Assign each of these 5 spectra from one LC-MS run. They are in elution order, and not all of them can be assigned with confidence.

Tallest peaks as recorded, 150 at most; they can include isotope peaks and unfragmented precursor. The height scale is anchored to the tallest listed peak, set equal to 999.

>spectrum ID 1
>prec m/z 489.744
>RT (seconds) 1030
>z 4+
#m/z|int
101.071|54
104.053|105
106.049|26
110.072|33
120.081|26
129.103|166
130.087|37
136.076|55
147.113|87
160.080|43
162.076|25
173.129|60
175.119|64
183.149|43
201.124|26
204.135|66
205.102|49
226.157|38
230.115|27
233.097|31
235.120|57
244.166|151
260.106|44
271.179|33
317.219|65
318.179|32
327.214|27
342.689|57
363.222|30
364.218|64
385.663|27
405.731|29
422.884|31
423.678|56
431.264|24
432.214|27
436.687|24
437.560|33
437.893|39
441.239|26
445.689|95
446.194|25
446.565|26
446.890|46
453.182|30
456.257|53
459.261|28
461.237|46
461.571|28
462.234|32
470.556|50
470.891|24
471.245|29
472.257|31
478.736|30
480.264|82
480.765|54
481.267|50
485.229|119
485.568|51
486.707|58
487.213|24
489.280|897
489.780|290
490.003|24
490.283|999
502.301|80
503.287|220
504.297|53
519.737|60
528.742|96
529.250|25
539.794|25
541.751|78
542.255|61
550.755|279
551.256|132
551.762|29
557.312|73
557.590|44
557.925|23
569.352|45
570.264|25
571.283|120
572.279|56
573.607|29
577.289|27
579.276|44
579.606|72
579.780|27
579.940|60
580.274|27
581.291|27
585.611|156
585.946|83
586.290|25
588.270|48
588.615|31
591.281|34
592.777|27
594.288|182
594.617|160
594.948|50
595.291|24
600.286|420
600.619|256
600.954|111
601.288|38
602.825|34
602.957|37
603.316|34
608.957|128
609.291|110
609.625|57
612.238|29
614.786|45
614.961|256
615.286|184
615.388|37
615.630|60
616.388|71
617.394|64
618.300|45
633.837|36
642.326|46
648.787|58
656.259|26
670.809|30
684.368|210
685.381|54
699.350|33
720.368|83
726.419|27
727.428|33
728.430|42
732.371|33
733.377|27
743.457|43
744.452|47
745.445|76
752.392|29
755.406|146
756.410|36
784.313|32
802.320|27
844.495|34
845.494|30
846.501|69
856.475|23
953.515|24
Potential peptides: none found

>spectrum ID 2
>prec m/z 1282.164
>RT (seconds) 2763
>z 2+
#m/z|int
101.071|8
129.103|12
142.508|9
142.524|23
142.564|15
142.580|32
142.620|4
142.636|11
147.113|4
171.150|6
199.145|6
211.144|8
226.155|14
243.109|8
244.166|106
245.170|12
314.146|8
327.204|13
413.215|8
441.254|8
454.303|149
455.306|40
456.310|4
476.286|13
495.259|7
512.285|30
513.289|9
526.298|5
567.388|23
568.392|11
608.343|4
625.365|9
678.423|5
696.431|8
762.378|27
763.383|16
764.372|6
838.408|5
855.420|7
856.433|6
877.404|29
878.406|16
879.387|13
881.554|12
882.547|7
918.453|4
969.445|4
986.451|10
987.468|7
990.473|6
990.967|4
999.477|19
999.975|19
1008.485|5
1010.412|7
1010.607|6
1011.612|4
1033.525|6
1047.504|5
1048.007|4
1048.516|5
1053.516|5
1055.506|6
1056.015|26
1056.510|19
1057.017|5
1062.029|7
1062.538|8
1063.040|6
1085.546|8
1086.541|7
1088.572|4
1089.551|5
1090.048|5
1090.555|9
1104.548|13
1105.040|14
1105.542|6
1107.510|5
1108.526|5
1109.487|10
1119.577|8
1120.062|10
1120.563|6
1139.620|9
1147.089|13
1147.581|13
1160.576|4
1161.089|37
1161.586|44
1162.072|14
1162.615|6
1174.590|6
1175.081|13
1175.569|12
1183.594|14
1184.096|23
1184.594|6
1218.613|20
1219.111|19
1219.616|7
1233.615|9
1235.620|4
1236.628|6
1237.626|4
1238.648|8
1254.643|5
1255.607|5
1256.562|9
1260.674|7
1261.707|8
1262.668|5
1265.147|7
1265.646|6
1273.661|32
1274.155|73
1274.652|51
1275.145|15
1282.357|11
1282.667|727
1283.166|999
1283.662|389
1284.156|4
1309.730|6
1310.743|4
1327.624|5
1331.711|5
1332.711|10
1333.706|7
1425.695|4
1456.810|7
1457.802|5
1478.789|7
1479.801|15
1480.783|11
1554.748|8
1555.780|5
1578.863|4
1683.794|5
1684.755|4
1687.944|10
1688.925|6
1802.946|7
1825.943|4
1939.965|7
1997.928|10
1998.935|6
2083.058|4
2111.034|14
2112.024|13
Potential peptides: {"VVQNAIDDMVFAVEEGKEIPLPK and a sodium ion in place of a proton (+21.982 Da), position not fixed by the fragments": "probable, 90%"}
Identified fragments: 147.113 -> y1; 244.166 -> y2; 454.303 -> y4; 567.388 -> y5; 696.431 -> y6; 881.554 -> y8; 1010.607 -> y9; 1260.674 -> y11; 1331.711 -> y12; 1478.789 -> y13; 1062.029 -> y19^2+; 199.145 -> b2; 327.204 -> b3; 441.254 -> b4; 512.285 -> b5; 625.365 -> b6; 855.420 -> b8; 986.451 -> b9; 1085.546 -> b10; 1055.506 -> b19^2+; 1160.576 -> b21^2+; 129.103 -> y1-18; 226.155 -> y2-18; 678.423 -> y6-18; 1053.516 -> y19-17^2+; 1174.590 -> y21-17^2+; 495.259 -> b5-17; 608.343 -> b6-17; 838.408 -> b8-17; 969.445 -> b9-17; 990.473 -> b18-17^2+; 171.150 -> a2; 1273.661 -> precursor-17^2+; 314.146 -> internal QNA; 413.215 -> internal VQNA; 101.071 -> immonium Q; 245.170 -> y2 M+1; 455.306 -> y4 M+1; 456.310 -> y4 M+2; 513.289 -> b5 M+1; 568.392 -> y5 M+1; 990.967 -> b18-17^2+ M+1; 1011.612 -> y9 M+1; 1062.538 -> y19^2+ M+1; 1063.040 -> y19^2+ M+2; 1086.541 -> b10 M+1; 1274.155 -> precursor-17^2+ M+1; 1274.652 -> precursor-17^2+ M+2; 1275.145 -> precursor-17^2+ M+3

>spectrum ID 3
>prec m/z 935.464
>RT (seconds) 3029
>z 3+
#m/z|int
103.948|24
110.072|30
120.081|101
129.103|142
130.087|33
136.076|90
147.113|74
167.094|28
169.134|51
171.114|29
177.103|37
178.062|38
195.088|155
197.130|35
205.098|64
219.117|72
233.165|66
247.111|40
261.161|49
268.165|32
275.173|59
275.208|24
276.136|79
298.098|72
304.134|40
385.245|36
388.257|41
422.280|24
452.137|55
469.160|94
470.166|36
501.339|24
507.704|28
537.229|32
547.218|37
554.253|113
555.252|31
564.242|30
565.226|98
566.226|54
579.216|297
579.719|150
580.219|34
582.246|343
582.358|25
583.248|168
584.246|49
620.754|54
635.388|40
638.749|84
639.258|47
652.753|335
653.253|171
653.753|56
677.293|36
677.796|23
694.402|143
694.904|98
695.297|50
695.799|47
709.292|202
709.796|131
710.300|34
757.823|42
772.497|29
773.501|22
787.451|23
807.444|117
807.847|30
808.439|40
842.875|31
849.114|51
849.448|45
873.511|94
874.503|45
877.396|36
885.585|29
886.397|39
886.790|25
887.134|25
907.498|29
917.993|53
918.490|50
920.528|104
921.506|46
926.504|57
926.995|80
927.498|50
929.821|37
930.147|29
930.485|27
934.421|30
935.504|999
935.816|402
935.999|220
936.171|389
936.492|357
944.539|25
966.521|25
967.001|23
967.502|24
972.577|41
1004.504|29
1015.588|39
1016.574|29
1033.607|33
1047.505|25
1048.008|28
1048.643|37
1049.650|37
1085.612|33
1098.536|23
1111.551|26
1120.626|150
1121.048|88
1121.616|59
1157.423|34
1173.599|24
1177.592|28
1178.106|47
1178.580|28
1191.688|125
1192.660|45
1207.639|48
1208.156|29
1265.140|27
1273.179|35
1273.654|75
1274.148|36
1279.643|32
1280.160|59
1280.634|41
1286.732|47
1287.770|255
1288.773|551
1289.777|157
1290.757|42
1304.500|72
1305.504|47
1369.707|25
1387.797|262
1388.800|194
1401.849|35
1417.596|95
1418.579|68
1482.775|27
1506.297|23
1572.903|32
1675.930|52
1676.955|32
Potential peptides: {"M(+15.99)VGFNPDNIDFIPVASLLGDNVFKK, carrying a calcium ion in place of two protons (+37.947 Da) at an undetermined site": "probable, 90%"}
Identified fragments: 147.113 -> y1; 275.208 -> y2; 422.280 -> y3; 635.388 -> y5; 807.444 -> y7; 920.528 -> y8; 1033.607 -> y9; 1120.626 -> y10; 1191.688 -> y11; 1290.757 -> y12; 1387.797 -> y13; 694.402 -> y13^2+; 1177.592 -> y21^2+; 1279.643 -> y23^2+; 247.111 -> b2; 304.134 -> b3; 1157.423 -> b10; 1304.500 -> b11; 1417.596 -> b12; 129.103 -> y1-18; 130.087 -> y1-17; 1015.588 -> y9-18; 1016.574 -> y9-17; 1111.551 -> y20-18^2+; 219.117 -> a2; 276.136 -> a3; 268.165 -> internal PVA; 385.245 -> internal ASLL; 120.081 -> immonium F; 694.904 -> y13^2+ M+1; 1305.504 -> b11 M+1; 1388.800 -> y13 M+1

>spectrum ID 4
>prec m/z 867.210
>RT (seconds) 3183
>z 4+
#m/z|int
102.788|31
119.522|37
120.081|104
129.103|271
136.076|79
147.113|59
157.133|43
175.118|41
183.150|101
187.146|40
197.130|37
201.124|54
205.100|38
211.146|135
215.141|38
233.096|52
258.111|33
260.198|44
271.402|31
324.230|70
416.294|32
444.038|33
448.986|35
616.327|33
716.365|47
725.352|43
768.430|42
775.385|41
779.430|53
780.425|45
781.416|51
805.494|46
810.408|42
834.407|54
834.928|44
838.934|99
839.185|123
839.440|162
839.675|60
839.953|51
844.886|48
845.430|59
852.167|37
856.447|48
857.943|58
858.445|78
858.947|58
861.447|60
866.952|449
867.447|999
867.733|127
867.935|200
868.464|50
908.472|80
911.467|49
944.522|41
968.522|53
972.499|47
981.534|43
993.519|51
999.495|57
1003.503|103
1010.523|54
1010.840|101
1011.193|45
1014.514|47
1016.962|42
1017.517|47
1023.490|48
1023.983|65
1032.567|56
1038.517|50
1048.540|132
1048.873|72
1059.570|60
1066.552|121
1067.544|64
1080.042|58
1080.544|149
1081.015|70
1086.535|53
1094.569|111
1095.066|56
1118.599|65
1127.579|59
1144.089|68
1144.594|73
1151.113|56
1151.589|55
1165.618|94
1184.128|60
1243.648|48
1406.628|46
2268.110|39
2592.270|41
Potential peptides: {"IPLLGQEMVVVKLDTDDDLAIVGTEAYEGVIK with a sodium ion in place of a proton (+21.982 Da) (unlocalised)": "probable, 90%"}
Identified fragments: 147.113 -> y1; 260.198 -> y2; 416.294 -> y4; 779.430 -> y7; 908.472 -> y8; 1066.552 -> y10; 1165.618 -> y11; 857.943 -> y16^2+; 1023.490 -> y19^2+; 1080.042 -> y20^2+; 1144.089 -> y21^2+; 1010.523 -> y28^3+; 211.146 -> b2; 324.230 -> b3; 981.534 -> b9; 1094.569 -> b20^2+; 1151.113 -> b21^2+; 129.103 -> y1-18; 1048.540 -> y10-18; 993.519 -> b18-18^2+; 183.150 -> a2; 136.076 -> immonium Y; 858.445 -> y16^2+ M+1; 858.947 -> y16^2+ M+2; 1023.983 -> y19^2+ M+1; 1095.066 -> b20^2+ M+1; 1144.594 -> y21^2+ M+1

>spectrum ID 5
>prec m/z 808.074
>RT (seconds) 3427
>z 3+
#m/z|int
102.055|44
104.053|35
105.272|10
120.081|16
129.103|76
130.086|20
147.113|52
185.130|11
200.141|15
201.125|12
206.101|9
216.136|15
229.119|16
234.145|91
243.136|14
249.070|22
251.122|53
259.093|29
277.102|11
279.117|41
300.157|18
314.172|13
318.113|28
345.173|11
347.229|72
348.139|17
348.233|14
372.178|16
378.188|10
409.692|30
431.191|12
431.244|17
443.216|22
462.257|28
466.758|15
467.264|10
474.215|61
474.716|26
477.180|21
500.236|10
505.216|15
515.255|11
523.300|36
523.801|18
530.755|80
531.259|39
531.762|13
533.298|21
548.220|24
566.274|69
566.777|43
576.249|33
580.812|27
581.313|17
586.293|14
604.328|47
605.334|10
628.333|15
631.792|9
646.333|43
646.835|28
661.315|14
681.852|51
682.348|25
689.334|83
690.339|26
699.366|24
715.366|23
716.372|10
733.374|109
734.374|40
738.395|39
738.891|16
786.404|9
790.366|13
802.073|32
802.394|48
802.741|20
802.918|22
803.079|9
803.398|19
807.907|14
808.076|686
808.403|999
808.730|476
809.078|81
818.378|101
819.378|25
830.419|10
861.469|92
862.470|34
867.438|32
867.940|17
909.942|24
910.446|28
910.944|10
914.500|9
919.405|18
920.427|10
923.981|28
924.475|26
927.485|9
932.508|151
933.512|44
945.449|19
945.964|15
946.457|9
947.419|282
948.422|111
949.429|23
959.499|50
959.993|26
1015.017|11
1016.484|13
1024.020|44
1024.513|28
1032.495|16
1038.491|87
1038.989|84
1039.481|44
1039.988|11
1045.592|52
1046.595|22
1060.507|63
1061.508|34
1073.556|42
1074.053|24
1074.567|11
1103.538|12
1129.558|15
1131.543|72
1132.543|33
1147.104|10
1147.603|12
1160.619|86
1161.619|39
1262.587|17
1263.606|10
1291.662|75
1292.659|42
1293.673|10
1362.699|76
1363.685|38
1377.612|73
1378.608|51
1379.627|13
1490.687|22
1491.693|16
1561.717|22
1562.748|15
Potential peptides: no peptide assigned

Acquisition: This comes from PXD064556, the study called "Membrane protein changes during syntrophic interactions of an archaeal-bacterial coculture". The study's record names Nitratidesulfovibrio vulgaris str. Hildenborough and Methanococcus maripaludis S2. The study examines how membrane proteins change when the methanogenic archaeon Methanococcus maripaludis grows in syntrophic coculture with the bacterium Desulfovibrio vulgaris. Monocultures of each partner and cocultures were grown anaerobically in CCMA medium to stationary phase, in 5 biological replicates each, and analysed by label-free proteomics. The sample: treatment: monoculture; material: whole cells; medium: CCMA medium, anaerobic, 37 °C; time: stationary phase. The protein sample was treated with trypsin for digestion. MS2 spectra: HCD, acquired on Orbitrap Exploris 480.